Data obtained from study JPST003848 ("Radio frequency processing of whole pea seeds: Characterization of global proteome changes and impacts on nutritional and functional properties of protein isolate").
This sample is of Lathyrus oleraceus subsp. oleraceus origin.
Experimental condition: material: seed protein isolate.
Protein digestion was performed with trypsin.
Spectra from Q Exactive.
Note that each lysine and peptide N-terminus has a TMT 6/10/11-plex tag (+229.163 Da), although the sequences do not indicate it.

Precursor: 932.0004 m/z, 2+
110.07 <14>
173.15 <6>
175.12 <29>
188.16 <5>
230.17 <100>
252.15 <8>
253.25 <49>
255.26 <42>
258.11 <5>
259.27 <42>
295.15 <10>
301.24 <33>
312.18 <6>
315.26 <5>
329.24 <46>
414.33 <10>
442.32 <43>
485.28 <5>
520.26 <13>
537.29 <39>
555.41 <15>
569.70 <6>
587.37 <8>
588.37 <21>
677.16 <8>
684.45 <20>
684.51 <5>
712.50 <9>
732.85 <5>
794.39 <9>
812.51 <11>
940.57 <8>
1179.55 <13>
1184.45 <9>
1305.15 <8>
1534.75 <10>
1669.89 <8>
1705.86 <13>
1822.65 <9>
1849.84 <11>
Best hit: VLLEQQEQEPQHR
Estimated confidence: 99%
Chemical formula: C77[13C]4H132N23[15N]O26
Monoisotopic mass: 1861.9849 Da
Explained intensity: 60%
Cleavages seen: 10 of 12
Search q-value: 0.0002
Measured neutral mass: 1861.986 Da
Explained peaks: y1 175.12, y2 312.18, y4 537.29, y6 794.39, y9 1179.55, y12 1534.75, b1 329.24, b2 442.32, b3 555.41, b4 684.45, b5 812.51, b6 940.57, y2-NH3 295.15, y4-NH3 520.26, a1 301.24, a2 414.33, int EQ 258.11, Imm-H 110.07, whole tag 230.17